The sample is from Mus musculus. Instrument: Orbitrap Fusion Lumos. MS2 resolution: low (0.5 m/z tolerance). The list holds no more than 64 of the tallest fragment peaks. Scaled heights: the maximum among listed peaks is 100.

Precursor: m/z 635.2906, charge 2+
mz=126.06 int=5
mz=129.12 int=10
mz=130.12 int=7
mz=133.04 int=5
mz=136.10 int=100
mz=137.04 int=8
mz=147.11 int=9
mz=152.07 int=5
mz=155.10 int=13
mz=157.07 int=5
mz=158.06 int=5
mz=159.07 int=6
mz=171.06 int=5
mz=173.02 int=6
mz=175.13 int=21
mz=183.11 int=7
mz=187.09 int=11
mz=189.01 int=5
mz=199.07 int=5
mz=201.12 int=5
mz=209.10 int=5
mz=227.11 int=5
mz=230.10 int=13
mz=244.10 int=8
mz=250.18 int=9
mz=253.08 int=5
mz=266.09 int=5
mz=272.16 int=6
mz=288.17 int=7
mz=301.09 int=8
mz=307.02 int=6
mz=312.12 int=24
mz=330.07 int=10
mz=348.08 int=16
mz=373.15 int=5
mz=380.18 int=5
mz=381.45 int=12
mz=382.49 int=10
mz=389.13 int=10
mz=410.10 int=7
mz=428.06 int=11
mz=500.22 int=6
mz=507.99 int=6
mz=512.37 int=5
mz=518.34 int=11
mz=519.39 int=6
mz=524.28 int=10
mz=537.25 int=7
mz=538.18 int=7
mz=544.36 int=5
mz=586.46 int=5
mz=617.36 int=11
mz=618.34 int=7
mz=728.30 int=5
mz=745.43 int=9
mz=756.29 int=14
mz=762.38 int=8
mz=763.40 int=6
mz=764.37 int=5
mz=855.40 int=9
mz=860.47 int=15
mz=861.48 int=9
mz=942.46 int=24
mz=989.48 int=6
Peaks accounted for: y1 +R at 175.13, y2 +L at 288.17, y3 +T at 389.13, y4 +E at 518.34, y5 +V at 617.36, y6 +Q at 745.43, y7 +D at 860.47, y8 +E at 989.48, b3 +S(ph)LE at 410.10, y1-H2O at 157.07, y4-H2O at 500.22, b2-H3PO4 at 183.11, b3-H3PO4 at 312.12, a2 at 253.08, y2-H2O++ or y2-NH3++ at 136.10, y7 iso1 at 861.48
Rank 1: S(ph)LEDQVETLR
Estimated confidence: confident
Modified residues: phosphorylation on S1; Calculated monoisotopic mass: 1268.5650 Da; Error: +1.3 ppm; Backbone bonds with an ion: 8 of 9; Protein: Glucosidase 2 subunit beta (Prkcsh, O08795); Protein positions: 168-177; Species: Mus musculus; Residues the ladder does not order: S1-L2